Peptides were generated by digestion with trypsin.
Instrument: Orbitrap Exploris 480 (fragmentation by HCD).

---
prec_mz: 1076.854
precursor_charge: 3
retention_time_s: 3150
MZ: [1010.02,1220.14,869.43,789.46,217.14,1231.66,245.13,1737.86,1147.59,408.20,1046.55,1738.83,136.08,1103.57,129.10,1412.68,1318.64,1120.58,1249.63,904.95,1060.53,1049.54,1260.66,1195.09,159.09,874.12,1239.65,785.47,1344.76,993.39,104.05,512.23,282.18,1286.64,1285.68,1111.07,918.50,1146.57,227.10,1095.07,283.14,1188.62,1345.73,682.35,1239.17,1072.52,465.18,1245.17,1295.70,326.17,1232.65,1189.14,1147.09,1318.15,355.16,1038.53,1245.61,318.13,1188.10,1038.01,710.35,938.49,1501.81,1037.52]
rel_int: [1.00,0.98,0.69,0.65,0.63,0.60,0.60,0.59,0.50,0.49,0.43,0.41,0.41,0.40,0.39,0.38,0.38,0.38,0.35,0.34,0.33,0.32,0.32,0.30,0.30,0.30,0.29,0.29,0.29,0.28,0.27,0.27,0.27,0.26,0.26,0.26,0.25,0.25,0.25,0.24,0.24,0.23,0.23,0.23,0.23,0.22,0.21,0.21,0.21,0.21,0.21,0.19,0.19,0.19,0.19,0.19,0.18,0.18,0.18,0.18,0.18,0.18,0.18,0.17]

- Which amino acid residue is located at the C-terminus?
  Residue: arginine (R).

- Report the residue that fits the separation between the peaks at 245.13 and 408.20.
  The step is 163.07; tyrosine (Y) has residue mass 163.06 and matches it.

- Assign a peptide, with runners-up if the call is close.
  MIYWDNNATTPLAPEVYEAMEPFLKER
Confidence: 0.99

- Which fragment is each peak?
  1010.02 = y17 2+, 869.43 = y14 2+, 789.46 = y6, 217.14 = a2, 245.13 = b2, 1737.86 = y14, 408.20 = b3, 136.08 = imm. Y, 1103.57 = y9-NH3, 1412.68 = y11, 1120.58 = y9, 1249.63 = y10, 904.95 = y15 2+, 1060.53 = y18 2+, 1049.54 = y8, 1195.09 = y21-NH3 2+, 159.09 = imm. W, 104.05 = imm. M, 282.18 = internal PLA, 1111.07 = y19 2+, 918.50 = y7, 1146.57 = y20 2+, 227.10 = internal PE, 465.18 = internal YWD, 326.17 = internal PEV, 1318.15 = y23 2+

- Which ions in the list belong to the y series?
  y6, y7, y8, y9, y10, y11, y14, y15, y17, y18, y19, y20 and y23.

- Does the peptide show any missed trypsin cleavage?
  1 missed: after K25.

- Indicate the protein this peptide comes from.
  cysteine desulfurase (Amuc_0470, B2UNT8), residues 1 to 27.

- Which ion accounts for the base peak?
  The signal at m/z 1010.02 is annotated y17 2+: the last 17 residues (PLAPEVYEAMEPFLKER), charge 2+.